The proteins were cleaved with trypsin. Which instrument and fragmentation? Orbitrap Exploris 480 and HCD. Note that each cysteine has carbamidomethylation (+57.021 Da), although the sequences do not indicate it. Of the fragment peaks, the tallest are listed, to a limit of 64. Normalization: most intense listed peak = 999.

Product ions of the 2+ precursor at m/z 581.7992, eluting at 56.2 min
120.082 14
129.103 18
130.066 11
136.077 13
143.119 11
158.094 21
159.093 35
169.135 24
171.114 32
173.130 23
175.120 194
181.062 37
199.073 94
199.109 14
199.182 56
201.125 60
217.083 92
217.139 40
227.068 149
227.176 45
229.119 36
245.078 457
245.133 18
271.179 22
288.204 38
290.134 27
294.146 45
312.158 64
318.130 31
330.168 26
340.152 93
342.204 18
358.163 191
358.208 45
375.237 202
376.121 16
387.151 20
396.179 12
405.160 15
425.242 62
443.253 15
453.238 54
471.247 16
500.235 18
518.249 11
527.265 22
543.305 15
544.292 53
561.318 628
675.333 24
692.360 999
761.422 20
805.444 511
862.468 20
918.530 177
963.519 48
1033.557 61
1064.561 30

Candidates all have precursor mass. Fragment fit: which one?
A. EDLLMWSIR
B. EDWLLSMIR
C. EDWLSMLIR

A (EDLLMWSIR). Matched ions (b and y): 11 for A, 5 for B and 5 for C.

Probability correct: 0.99
Annotation: 175.120 (y1), 288.204 (y2), 375.237 (y3), 561.318 (y4), 692.360 (y5), 805.444 (y6), 918.530 (y7), 1033.557 (y8), 245.078 (b2), 358.163 (b3), 471.247 (b4), 158.094 (y1-NH3), 271.179 (y2-NH3), 358.208 (y3-NH3), 543.305 (y4-H2O), 544.292 (y4-NH3), 675.333 (y5-NH3), 227.068 (b2-H2O), 340.152 (b3-H2O), 453.238 (b4-H2O), 217.083 (a2), 330.168 (a3), 443.253 (a4), 173.130 (SI-CO internal), 199.182 (LL-CO internal), 201.125 (SI internal), 217.139 (LM-CO internal), 227.176 (LL internal), 229.119 (DL internal), 245.133 (LM internal), 290.134 (MW-CO internal), 318.130 (MW internal), 342.204 (DLL internal), 387.151 (MWS-H2O internal), 405.160 (MWS internal), 518.249 (LMWS internal), 159.093 (imm W)